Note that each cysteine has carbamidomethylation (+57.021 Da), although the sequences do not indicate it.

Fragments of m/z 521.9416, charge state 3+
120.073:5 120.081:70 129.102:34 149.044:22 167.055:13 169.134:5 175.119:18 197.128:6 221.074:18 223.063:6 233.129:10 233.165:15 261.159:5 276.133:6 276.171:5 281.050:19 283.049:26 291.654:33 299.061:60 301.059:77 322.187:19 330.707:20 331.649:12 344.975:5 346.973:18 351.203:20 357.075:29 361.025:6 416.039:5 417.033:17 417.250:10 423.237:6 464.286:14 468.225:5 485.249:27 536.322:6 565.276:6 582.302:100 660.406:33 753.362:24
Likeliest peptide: FKFIFQGNPYFR
Match probability: 99%
Modifications: none
Monoisotopic mass: 1562.8034 Da
Precursor mass error: -0.3 ppm
Intensity explained: 38%
Annotation:
175.12 y1 +R
322.19 y2 +F
485.25 y3 +Y
582.30 y4 +P
291.65 y4^2
753.36 y6 +GN
276.17 b2 +FK
423.24 b3 +F
536.32 b4 +I
468.23 y3-NH3
565.28 y4-NH3
120.08 immonium F

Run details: Material from Homo sapiens was analysed. The proteins had been digested by trypsin. Precursor fragmentation: HCD.